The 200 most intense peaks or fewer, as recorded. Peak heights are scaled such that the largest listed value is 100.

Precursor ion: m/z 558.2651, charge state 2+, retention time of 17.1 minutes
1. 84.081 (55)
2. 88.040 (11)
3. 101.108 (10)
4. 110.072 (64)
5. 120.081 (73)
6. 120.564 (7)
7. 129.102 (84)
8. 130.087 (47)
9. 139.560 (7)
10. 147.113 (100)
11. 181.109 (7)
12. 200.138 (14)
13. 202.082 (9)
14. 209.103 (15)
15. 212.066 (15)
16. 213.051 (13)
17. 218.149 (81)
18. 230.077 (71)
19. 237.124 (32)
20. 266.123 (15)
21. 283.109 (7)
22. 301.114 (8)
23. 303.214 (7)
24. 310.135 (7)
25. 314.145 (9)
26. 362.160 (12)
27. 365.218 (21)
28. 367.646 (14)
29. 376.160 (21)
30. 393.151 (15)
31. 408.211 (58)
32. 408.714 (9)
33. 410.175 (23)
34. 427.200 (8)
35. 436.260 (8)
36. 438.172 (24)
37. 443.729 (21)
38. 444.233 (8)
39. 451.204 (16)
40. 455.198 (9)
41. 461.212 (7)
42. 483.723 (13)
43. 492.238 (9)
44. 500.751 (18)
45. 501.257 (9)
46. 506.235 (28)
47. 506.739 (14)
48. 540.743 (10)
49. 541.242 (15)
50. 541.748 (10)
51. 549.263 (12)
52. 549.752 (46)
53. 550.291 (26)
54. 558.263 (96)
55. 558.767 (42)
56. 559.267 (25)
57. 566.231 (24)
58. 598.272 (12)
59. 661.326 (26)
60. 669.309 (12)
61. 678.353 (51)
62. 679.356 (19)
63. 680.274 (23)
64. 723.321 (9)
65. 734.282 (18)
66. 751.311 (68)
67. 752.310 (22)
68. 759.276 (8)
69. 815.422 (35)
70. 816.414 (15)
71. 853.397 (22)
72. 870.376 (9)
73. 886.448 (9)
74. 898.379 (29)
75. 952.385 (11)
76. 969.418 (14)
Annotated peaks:
ion	m/z
imm K-NH3	84.08
a1	88.04
imm K	101.11
imm H	110.07
imm F	120.08
y1-H2O	129.10
y1-NH3	130.09
y1	147.11
internal AH-CO	181.11
y2-H2O	200.14
a2	202.08
internal AH	209.10
b2-H2O	212.07
b2-NH3	213.05
y2	218.15
b2	230.08
internal HQ	266.12
b3	301.11
internal QNA	314.15
y3	365.22
b7-NH3++	367.65
b7++	376.16
y7++	408.21
y7++ iso1	408.71
a4	410.18
y4	436.26
b4	438.17
y8++	443.73
y8++ iso1	444.23
internal NAHQ	451.20
internal QNAF	461.21
y9-NH3++	492.24
y9++	500.75
y9++ iso1	501.26
parent-H2O++	549.26
parent-NH3++	549.75
parent++	558.26
parent++ iso1	558.77
parent++ iso2	559.27
b5	566.23
y6-NH3	661.33
y6	678.35
y6 iso1	679.36
b6	680.27
a7	723.32
b7-NH3	734.28
b7	751.31
b7 iso1	752.31
y7	815.42
y8	886.45
b8	898.38
b9-NH3	952.39
b9	969.42
Match: DNAHQNAFAK (99%)
PTMs: none | Formula: C47H70N16O16 | Calculated mass: 1114.5156 Da | Error: +0.1 ppm | Bond coverage: 9 of 9 | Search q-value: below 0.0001 | Organism: Bacillus atrophaeus | Neutral mass: 1114.516 Da

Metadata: Origin (species): Bacillus atrophaeus ATCC 9372. The sample: strain: ATCC 9372; material: spores; extract: SDS-PAGE single band, trypsin digest. The peptides come from proteins digested with trypsin. Mass spectrometer: Q Exactive HF.